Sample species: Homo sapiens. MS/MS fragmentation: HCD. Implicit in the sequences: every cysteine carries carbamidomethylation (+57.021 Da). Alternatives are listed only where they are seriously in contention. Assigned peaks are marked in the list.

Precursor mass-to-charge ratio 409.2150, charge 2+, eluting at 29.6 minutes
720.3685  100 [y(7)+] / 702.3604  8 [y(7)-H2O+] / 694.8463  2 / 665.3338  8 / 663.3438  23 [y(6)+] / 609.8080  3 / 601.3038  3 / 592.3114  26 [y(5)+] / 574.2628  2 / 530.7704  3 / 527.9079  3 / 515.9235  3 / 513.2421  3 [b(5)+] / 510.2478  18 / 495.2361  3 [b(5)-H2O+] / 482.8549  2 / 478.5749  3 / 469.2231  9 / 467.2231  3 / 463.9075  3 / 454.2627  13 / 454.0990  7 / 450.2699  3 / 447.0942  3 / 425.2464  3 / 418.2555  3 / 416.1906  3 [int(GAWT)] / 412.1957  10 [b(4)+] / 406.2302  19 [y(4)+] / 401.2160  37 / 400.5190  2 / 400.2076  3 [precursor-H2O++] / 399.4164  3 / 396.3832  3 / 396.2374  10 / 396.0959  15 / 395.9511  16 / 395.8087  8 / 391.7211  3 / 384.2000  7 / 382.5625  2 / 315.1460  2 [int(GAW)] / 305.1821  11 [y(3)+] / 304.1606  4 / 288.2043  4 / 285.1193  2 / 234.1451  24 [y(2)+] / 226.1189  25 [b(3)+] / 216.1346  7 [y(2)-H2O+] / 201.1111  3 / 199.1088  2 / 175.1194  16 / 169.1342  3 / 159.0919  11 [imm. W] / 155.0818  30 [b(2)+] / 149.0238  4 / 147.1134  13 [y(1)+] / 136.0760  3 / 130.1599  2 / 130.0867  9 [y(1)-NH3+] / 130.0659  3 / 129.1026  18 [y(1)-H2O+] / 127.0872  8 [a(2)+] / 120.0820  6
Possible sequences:
  PGAWTASK (secure)
Molecular formula: C37H56N10O11
Theoretical neutral mass: 816.4130 Da
Protein: Programmed cell death protein 2-like (PDCD2L, Q9BRP1)
Position in protein: 24-31
Species: Homo sapiens
Order not shown by the fragments: none